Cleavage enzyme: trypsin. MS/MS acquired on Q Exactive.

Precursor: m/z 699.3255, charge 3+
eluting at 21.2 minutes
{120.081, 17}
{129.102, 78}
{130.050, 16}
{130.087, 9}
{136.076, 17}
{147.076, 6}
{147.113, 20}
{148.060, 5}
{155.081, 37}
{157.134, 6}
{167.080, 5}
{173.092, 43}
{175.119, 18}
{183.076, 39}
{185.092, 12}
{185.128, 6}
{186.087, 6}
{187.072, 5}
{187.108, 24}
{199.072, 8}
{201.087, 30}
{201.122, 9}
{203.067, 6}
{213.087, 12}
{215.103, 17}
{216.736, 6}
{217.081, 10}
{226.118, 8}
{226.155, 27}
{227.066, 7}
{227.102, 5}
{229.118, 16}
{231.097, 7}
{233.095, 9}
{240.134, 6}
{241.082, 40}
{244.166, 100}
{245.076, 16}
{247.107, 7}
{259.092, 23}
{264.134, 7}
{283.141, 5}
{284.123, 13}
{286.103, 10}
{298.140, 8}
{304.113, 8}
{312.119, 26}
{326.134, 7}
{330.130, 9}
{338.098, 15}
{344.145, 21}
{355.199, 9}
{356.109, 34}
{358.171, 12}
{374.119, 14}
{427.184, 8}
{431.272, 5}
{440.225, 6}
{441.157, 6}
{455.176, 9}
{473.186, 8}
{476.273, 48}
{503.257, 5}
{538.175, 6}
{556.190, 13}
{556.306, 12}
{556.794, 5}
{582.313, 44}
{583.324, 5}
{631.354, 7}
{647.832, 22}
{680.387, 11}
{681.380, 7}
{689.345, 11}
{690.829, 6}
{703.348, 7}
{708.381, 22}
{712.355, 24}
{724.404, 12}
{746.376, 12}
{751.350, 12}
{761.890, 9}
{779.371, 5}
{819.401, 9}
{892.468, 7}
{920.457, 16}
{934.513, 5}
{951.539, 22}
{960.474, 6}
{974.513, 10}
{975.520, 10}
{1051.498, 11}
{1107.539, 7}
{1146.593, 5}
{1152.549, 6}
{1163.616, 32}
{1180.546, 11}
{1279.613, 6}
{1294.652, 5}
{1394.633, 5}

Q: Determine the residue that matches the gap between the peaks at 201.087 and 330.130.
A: Observed difference: 129.043. Matching residue: glutamate (E). Residue mass: 129.043.

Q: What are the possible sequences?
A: EAEEDVEMPDARPAPSQPK
Posterior probability: 99%

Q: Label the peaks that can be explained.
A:
y1-H2O 129.10
y1-NH3 130.09
y1 147.11
a2 173.09
b2-H2O 183.08
b2 201.09
y2-H2O 226.16
y2 244.17
int(PDA) 284.12
b3-H2O 312.12
int(EDV-H2O) 326.13
b3 330.13
int(EDV) 344.15
y3-NH3 355.20
int(EED-H2O) 356.11
int(EED) 374.12
int(PDAR) 440.23
b4-H2O 441.16
int(EEDV) 473.19
y9(2+) 476.27
b5-H2O 556.19
y5 556.31
y11(2+) 582.31
y12(2+) 647.83
y13-H2O(2+) 703.35
y13(2+) 712.36
y7 724.40
y14(2+) 761.89
y15(2+) 819.40
y9-NH3 934.51
y9 951.54
y11-NH3 1146.59
y11 1163.62
y12 1294.65